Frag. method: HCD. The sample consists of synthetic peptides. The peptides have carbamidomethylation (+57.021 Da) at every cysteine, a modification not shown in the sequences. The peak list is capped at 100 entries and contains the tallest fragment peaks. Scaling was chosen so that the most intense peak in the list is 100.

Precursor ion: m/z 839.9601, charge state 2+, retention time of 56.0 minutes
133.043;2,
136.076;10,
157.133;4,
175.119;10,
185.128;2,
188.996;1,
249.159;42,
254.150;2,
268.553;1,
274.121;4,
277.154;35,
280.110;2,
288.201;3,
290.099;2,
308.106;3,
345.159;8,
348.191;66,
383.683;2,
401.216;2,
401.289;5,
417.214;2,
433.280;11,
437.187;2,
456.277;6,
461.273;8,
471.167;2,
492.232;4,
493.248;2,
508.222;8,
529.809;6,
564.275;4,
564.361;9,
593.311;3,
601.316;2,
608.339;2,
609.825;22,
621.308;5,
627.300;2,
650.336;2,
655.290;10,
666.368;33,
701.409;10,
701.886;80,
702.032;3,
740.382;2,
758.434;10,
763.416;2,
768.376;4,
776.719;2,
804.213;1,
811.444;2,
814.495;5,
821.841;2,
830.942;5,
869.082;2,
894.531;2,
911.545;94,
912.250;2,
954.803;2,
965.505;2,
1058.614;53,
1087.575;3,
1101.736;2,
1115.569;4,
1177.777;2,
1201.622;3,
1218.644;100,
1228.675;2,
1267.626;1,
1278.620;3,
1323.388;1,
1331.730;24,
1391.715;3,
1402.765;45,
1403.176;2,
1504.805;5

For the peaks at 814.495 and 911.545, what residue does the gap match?
The spacing comes out at 97.050. That corresponds to proline (P), residue mass 97.053.

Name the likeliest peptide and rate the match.
YIAICFPLHYLIR [secure, 99%]

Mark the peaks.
[(1218.64, "y_9"), (911.55, "y_7"), (701.89, "y_11++"), (348.19, "b_3"), (1058.61, "y_8"), (1402.77, "y_11"), (249.16, "a_2"), (277.15, "b_2"), (666.37, "y_10++"), (1331.73, "y_10"), (609.83, "y_9++"), (433.28, "a_4"), (701.41, "y_5"), (758.43, "y_12++"), (136.08, "imm(Y)"), (175.12, "y_1"), (461.27, "b_4"), (345.16, "int AIC"), (456.28, "y_7++"), (529.81, "y_8++"), (814.50, "y_6"), (401.29, "y_3"), (621.31, "b_5"), (1504.81, "b_12"), (1115.57, "b_9"), (274.12, "int IC"), (768.38, "b_6"), (157.13, "int IA-CO"), (288.20, "y_2"), (308.11, "int CF"), (593.31, "a_5"), (1391.72, "b_11"), (1201.62, "y_9-NH3"), (1087.58, "a_9"), (185.13, "int IA"), (133.04, "imm(C(cam))"), (740.38, "a_6"), (280.11, "int CF-CO"), (601.32, "y_9-NH3++")]

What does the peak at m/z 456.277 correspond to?
The m/z 456.277 peak is y_7++, meaning the last 7 residues (PLHYLIR), charge 2+.

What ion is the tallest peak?
Assignment for m/z 1218.644: y_9, i.e. the last 9 residues (CFPLHYLIR), charge 1+.

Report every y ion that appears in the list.
y1, y2, y3, y5, y6, y7, y8, y9, y10, y11 and y12.

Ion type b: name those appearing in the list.
b2, b3, b4, b5, b6, b9, b11 and b12.